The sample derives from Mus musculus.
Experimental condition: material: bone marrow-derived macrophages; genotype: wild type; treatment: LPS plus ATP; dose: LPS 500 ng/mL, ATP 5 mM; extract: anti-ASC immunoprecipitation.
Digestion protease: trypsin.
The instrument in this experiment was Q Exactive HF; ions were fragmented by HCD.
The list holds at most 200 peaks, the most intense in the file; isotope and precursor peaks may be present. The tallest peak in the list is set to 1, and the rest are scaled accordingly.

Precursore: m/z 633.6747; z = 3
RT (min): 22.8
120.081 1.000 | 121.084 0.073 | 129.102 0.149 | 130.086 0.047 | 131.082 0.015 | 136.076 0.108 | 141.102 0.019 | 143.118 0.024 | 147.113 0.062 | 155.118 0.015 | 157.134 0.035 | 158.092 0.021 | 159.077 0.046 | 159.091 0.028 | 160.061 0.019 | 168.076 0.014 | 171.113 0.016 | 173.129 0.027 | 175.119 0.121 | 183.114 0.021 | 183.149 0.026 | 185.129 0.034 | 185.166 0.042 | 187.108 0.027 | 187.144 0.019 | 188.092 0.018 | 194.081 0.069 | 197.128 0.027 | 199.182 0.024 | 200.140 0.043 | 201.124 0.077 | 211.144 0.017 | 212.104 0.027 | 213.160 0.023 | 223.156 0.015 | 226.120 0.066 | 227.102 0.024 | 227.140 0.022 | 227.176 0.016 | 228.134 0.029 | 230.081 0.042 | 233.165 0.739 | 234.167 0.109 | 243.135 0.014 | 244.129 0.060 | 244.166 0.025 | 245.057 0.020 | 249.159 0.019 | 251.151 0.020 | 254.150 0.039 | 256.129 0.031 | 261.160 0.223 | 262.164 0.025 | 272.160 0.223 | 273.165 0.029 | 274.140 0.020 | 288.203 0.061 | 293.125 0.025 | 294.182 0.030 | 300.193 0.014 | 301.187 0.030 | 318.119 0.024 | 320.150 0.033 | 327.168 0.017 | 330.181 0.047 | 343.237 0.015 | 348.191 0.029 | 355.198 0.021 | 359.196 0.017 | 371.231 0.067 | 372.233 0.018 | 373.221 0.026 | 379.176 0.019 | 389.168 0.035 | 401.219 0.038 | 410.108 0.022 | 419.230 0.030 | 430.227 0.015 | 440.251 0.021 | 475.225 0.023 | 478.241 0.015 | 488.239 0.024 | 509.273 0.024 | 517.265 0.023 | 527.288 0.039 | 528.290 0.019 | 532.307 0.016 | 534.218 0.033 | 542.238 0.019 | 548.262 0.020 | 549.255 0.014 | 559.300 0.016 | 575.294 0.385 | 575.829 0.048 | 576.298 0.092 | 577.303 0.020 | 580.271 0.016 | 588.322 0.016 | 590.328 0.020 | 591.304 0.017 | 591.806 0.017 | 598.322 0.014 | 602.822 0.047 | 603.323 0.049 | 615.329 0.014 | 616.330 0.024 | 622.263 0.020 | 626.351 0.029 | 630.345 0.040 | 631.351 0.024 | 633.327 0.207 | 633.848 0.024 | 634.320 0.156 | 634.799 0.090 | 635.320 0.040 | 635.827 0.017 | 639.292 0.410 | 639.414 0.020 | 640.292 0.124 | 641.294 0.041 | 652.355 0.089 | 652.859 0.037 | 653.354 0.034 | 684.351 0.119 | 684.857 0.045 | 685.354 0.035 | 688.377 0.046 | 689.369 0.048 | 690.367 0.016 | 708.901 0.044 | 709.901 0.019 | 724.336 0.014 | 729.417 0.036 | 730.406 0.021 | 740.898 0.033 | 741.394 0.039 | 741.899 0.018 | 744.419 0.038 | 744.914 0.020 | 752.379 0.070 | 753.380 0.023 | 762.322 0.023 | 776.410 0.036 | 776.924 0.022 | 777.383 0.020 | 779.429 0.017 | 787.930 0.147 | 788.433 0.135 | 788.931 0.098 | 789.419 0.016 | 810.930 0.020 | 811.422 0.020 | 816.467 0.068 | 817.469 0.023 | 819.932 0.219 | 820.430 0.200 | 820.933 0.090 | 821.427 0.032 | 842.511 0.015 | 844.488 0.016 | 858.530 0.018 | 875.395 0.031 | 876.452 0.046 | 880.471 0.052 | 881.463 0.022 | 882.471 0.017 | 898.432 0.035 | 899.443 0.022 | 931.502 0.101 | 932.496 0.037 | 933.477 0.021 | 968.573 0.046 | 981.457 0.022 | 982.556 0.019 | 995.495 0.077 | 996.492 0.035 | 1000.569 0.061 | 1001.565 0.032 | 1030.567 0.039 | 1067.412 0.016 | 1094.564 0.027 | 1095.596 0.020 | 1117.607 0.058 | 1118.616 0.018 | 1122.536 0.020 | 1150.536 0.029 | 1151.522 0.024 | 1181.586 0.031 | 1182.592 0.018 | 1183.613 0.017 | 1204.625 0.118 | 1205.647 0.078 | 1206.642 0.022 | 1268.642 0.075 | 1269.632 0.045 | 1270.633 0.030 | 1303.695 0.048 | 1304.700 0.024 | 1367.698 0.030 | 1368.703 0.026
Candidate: FLSAIVSSVDKIPYGM[Oxidation]R
Probability correct: 0.99
Mods: oxidation on M16; Elemental formula: C86H139N21O25S; Error: +2.7 ppm; Share of listed intensity explained: 67%; Bonds covered: 15 of 16; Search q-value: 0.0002; Source protein: Ras GTPase-activating-like protein IQGAP1 (Iqgap1, Q9JKF1); Position in protein: 1145-1161
Fragment annotation: 175.119 -> y_1, 379.176 -> y_3, 542.238 -> y_4, 639.292 -> y_5, 320.150 -> y_5++, 752.379 -> y_6, 880.471 -> y_7, 995.495 -> y_8, 1094.564 -> y_9, 1181.586 -> y_10, 591.304 -> y_10++, 1268.642 -> y_11, 1367.698 -> y_12, 684.351 -> y_12++, 740.898 -> y_13++, 776.410 -> y_14++, 819.932 -> y_15++, 261.160 -> b_2, 348.191 -> b_3, 419.230 -> b_4, 532.307 -> b_5, 789.419 -> b_15++, 158.092 -> y_1-NH3, 478.241 -> y_4-CH4SO, 575.294 -> y_5-CH4SO, 622.263 -> y_5-NH3, 688.377 -> y_6-CH4SO, 931.502 -> y_8-CH4SO, 1030.567 -> y_9-CH4SO, 1117.607 -> y_10-CH4SO, 559.300 -> y_10-CH4SO++, 1204.625 -> y_11-CH4SO, 1303.695 -> y_12-CH4SO, 652.355 -> y_12-CH4SO++, 708.901 -> y_13-CH4SO++, 744.419 -> y_14-CH4SO++, 787.930 -> y_15-CH4SO++, 810.930 -> y_15-H2O++, 330.181 -> b_3-H2O, 401.219 -> b_4-H2O, 233.165 -> a_2, 131.082 -> internal SA-CO, 157.134 -> internal AI-CO, 159.077 -> internal SA, 173.129 -> internal LS-CO, 183.114 -> internal LS-H2O, 183.149 -> internal IP-CO, 185.129 -> internal AI, 185.166 -> internal IV-CO, 187.108 -> internal VS, 201.124 -> internal LS, 211.144 -> internal IP, 213.160 -> internal IV, 244.129 -> internal DK, 254.150 -> internal LSA-H2O, 256.129 -> internal VSS-H2O, 272.160 -> internal LSA, 274.140 -> internal VSS, 300.193 -> internal IVS, 371.231 -> internal SAIV, 389.168 -> internal SSVD, 430.227 -> internal SVDK, 120.081 -> imm. F, 136.076 -> imm. Y, 121.084 -> imm. F isotope, 234.167 -> a_2 isotope, 262.164 -> b_2 isotope, 273.165 -> internal LSA isotope, 372.233 -> internal SAIV isotope, 576.298 -> y_5-CH4SO isotope, 577.303 -> y_5-CH4SO 2nd isotope, 591.806 -> y_10++ isotope, 640.292 -> y_5 isotope, 641.294 -> y_5 2nd isotope, 652.859 -> y_12-CH4SO++ isotope, 684.857 -> y_12++ isotope, 685.354 -> y_12++ 2nd isotope, 741.394 -> y_13++ isotope, 741.899 -> y_13++ 2nd isotope, 744.914 -> y_14-CH4SO++ isotope, 753.380 -> y_6 isotope, 788.433 -> y_15-CH4SO++ isotope, 788.931 -> y_15-CH4SO++ 2nd isotope, 820.430 -> y_15++ isotope, 820.933 -> y_15++ 2nd isotope, 996.492 -> y_8 isotope, 1118.616 -> y_10-CH4SO isotope, 1182.592 -> y_10 isotope, 1304.700 -> y_12-CH4SO isotope, 1368.703 -> y_12 isotope